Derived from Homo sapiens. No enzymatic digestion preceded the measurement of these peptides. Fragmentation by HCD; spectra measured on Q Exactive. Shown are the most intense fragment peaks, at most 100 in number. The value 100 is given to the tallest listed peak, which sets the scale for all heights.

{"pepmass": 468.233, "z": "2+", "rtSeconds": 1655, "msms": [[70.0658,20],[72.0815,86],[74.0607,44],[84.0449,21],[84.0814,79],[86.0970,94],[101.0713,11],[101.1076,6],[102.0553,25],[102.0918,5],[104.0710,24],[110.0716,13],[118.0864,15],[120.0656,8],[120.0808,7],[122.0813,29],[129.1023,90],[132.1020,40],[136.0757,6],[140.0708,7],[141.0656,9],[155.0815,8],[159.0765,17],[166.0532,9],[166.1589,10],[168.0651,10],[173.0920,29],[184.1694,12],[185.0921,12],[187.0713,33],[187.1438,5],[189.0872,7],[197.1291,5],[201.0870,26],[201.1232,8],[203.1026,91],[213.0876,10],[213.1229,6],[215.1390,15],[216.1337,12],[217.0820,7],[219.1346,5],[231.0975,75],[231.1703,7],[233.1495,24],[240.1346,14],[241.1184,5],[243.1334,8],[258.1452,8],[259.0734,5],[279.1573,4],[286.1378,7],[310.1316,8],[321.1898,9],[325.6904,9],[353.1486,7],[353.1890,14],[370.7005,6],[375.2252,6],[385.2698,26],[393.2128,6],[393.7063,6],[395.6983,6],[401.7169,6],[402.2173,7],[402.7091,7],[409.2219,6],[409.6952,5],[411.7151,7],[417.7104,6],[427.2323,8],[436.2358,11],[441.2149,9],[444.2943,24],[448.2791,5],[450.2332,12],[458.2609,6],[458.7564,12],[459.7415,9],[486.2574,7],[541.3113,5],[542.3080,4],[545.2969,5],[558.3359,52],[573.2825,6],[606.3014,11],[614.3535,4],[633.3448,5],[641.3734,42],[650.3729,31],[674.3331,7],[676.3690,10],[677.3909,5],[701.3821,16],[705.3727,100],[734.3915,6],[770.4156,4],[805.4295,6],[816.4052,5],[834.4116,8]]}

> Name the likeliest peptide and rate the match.
TEM(+15.99)NGRIV
Estimated confidence: secure, 99%
Next best: n/a

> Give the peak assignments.
Imm-V = 72.0815, a1 = 74.0607, Imm-E-H2O = 84.0449, Imm-L/I = 86.0970, Imm-E = 102.0553, y1 = 118.0864, a2 = 203.1026, b2-H2O = 213.0876, b2 = 231.0975, y2 = 231.1703, y6-CH4SO(2+) = 321.1898, b6(2+) = 353.1486, y6(2+) = 353.1890, b7(2+) = 409.6952, y7(2+) = 417.7104, prec-CH4SO(2+) = 436.2358, y4 = 444.2943, y5-NH3 = 541.3113, y5 = 558.3359, y6-CH4SO = 641.3734, y6 = 705.3727, y7-CH4SO = 770.4156, y7-H2O = 816.4052, y7 = 834.4116

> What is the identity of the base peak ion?
m/z 705.3727 is y6: the last 6 residues (MNGRIV), charge 1+.

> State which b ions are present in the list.
b2, b6 and b7.

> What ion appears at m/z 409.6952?
m/z 409.6952 is due to b7(2+), that is, the first 7 residues (TEMNGRI), charge 2+.

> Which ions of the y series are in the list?
y1, y2, y4, y5, y6 and y7.